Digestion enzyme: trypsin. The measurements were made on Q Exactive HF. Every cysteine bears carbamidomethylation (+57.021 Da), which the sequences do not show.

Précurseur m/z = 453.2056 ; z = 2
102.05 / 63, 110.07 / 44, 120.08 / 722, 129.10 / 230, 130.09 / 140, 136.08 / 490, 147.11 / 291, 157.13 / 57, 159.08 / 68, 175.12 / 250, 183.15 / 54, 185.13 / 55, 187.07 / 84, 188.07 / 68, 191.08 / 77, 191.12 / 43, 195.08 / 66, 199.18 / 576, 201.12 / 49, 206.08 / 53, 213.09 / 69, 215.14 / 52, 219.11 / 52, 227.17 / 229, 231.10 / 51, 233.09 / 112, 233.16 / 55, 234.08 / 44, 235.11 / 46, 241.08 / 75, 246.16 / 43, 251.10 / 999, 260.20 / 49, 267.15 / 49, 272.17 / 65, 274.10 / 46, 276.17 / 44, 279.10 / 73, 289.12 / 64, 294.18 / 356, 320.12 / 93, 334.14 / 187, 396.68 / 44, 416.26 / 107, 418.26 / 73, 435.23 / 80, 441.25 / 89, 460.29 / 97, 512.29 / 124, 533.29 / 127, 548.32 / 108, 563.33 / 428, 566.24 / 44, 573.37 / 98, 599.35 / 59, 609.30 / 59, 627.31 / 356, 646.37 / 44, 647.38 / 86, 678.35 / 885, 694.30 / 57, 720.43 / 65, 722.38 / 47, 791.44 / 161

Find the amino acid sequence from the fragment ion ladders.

A precursor at m/z 453.2056 with charge 2+ means a neutral mass of 904.397 Da.

y series read C-terminus first; origin at water plus a proton (19.018):
y1 147.11: +128.09 = K
y2 294.18: +147.07 = F
y3 441.25: +147.07 = F
y4 512.29: +71.04 = A
y5 627.31: +115.02 = D
Mass difference, last y ion to MH+: 278.09 = possibly D + Y, or F + M, or M + M(+15.99) (order not shown)

Sequence with mass gaps: (278.09 Da)DAFFK.

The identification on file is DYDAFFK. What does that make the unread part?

278.09 Da is DY, whose residues add up to 278.090.
The peptide's calculated mass is 904.397 Da.

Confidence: confident, 99%
Marked peaks: 251.10 = a2, 120.08 = imm. F, 136.08 = imm. Y, 627.31 = y5, 294.18 = y2, 147.11 = y1, 129.10 = y1-H2O, 334.14 = int. DAF, 130.09 = y1-NH3, 512.29 = y4, 441.25 = y3, 279.10 = b2, 609.30 = y5-H2O, 276.17 = y2-H2O